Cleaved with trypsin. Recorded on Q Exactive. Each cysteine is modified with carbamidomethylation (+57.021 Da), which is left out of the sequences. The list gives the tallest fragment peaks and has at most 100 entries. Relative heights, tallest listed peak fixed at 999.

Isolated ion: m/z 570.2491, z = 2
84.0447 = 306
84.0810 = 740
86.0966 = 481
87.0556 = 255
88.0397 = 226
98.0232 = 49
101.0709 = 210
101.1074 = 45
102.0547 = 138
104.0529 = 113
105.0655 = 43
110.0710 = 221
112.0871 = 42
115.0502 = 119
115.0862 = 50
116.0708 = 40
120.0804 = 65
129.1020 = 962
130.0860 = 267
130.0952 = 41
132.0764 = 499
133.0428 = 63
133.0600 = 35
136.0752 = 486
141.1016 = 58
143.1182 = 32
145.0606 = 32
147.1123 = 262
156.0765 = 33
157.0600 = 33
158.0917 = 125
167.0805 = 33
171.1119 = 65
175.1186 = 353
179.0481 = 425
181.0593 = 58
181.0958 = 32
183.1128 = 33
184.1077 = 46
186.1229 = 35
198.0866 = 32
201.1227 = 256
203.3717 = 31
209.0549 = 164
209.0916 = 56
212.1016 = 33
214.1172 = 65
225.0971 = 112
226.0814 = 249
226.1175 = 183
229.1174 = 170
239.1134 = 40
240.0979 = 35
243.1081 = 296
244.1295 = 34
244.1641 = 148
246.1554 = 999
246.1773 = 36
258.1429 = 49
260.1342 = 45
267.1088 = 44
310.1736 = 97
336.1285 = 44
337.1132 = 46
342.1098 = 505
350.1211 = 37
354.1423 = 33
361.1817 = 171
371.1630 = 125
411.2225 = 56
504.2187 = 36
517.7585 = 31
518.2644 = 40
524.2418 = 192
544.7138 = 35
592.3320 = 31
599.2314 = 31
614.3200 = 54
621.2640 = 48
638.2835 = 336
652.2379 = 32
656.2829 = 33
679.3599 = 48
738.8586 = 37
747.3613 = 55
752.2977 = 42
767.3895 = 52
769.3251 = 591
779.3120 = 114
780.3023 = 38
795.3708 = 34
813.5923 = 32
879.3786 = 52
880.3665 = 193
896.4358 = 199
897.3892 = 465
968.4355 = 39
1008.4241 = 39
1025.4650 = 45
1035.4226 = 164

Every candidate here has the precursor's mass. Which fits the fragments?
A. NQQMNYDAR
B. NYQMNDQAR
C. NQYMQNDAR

NQQMNYDAR, option A. In terms of matched b and y ions, the counts are 11 for A, 3 for B and 7 for C.

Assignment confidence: almost certain, 99%
Fragment annotation: y1 at 175.1186, y2 at 246.1554, y3 at 361.1817, y4 at 524.2418, y5 at 638.2835, y6 at 769.3251, y7 at 897.3892, y8 at 1025.4650, b2 at 243.1081, b3 at 371.1630, b6 at 779.3120, y1-NH3 at 158.0917, y5-NH3 at 621.2640, y6-NH3 at 752.2977, y7-H2O at 879.3786, y7-NH3 at 880.3665, y8-NH3 at 1008.4241, y8-H2O++ at 504.2187, b2-H2O at 225.0971, b2-NH3 at 226.0814, b3-NH3 at 354.1423, b5-NH3 at 599.2314, a1 at 87.0556, imm Q-NH3 at 84.0447, imm D at 88.0397, imm Q at 101.0709, imm M at 104.0529, imm R-NH3 at 112.0871, imm Y at 136.0752